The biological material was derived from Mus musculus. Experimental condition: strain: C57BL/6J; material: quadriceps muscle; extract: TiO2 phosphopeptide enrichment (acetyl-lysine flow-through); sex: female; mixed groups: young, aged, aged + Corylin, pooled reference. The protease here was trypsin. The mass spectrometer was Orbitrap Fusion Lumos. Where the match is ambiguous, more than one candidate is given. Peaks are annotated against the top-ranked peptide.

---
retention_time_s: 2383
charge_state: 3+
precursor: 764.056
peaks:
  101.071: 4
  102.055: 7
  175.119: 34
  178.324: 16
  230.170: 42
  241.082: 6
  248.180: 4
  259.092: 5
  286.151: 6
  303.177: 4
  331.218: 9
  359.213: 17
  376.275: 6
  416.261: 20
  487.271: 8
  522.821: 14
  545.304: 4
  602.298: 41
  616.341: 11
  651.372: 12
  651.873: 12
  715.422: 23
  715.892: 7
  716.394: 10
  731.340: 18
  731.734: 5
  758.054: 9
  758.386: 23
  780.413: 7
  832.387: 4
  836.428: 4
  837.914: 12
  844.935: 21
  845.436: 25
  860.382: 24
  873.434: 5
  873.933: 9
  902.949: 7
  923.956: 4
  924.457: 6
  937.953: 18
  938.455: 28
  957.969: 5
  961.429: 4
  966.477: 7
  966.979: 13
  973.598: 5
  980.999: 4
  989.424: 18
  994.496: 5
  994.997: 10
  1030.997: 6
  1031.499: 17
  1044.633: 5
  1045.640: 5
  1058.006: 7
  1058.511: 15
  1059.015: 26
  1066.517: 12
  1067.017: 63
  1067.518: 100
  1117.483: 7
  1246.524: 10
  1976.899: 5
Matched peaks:
- 175.119: y1+ +R
- 303.177: y2+ +Q
- 416.261: y3+ +L
- 545.304: y4+ +E
- 616.341: y5+ +A
- 973.598: y6+ +K[TMT6plex]
- 1044.633: y7+ +A
- 522.821: y7++
- 651.372: y9++ +QE
- 715.892: y10++ +E
- 780.413: y11++ +E
- 844.935: y12++ +E
- 966.477: y14++ +QD
- 359.213: b1+ +[TMT6plex]-E
- 487.271: b2+ +Q
- 602.298: b3+ +D
- 731.340: b4+ +E
- 860.382: b5+ +E
- 989.424: b6+ +E
- 1117.483: b7+ +Q
- 1246.524: b8+ +E
- 837.914: b10++ +AK[TMT6plex]
- 873.434: b11++ +A
- 937.953: b12++ +E
- 994.496: b13++ +L
- 286.151: y2-NH3+
- 836.428: y12-NH3++
- 957.969: y14-NH3++
- 331.218: a1+
- 832.387: a5+
- 961.429: a6+
- 758.054: p-H2O+++
- 758.386: p-NH3+++
- 241.082: int EE-H2O
- 259.092: int EE
- 101.071: imm Q
- 102.055: imm E
- 230.170: whole tag
- 651.873: y9++ M+1
- 716.394: y10++ M+1
- 845.436: y12++ M+1
- 873.933: b11++ M+1
- 938.455: b12++ M+1
- 966.979: y14++ M+1
- 994.997: b13++ M+1
- 1045.640: y7+ M+1
Call: [TMT6plex]-EQDEEEQEAK[TMT6plex]AELQR
Posterior probability: 75%